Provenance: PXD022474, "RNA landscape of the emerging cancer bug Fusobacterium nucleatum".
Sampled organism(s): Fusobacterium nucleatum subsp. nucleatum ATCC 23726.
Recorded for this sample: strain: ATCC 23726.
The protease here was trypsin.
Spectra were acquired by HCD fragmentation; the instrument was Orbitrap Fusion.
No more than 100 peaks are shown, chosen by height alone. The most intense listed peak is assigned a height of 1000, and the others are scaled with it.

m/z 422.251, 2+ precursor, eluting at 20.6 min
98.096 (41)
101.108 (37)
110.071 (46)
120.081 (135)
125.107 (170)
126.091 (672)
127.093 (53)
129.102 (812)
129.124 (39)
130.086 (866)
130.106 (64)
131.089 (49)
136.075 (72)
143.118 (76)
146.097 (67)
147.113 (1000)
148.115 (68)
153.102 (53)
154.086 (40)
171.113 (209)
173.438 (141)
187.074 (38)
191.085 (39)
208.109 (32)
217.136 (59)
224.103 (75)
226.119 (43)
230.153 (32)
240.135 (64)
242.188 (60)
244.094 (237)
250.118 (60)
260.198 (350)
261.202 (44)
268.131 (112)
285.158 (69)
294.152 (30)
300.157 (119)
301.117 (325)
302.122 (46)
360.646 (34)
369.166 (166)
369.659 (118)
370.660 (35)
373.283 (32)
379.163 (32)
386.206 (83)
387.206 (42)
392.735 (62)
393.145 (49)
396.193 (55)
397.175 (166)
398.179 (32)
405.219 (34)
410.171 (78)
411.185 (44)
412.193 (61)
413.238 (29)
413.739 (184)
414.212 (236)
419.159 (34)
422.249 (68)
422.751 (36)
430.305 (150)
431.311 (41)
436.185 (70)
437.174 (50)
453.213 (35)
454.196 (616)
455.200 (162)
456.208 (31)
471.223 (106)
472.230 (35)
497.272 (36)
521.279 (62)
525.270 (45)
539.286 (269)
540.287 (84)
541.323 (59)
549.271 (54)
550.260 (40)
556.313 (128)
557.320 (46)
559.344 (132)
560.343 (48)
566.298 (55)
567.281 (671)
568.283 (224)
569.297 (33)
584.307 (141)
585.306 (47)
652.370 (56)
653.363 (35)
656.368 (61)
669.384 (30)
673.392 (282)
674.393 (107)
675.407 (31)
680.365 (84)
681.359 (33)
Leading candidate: (+42.01)-KNEGLLK
Confidence: 90%
Other possibilities: nothing close
Calculated monoisotopic mass: 842.4862 Da | Bond coverage: 6 of 6 | Precursor neutral mass: 842.487 Da
Labelled peaks:
mz,ion
101.108,immonium K
129.102,y1-H2O
130.086,y1-NH3
130.106,y1-H2O isotope
131.089,y1-NH3 isotope
143.118,a1
147.113,y1
148.115,y1 isotope
171.113,b1
187.074,EG internal
242.188,y2-H2O
244.094,NE internal
260.198,y2
261.202,y2 isotope
268.131,b2-NH3
285.158,b2
300.157,EGL internal
301.117,NEG internal
302.122,NEG internal isotope
373.283,y3
386.206,a3
387.206,a3 isotope
396.193,b3-H2O
397.175,b3-NH3
398.179,b3-NH3 isotope
413.238,EGLL internal
413.739,precursor-NH3++
422.249,precursor++
422.751,precursor++ isotope
430.305,y4
431.311,y4 isotope
453.213,b4-H2O
454.196,b4-NH3
455.200,b4-NH3 isotope
456.208,b4-NH3 2nd isotope
471.223,b4
472.230,b4 isotope
556.313,a5
557.320,a5 isotope
559.344,y5
560.343,y5 isotope
566.298,b5-H2O
567.281,b5-NH3
568.283,b5-NH3 isotope
584.307,b5
585.306,b5 isotope
656.368,y6-NH3
673.392,y6
674.393,y6 isotope
680.365,b6-NH3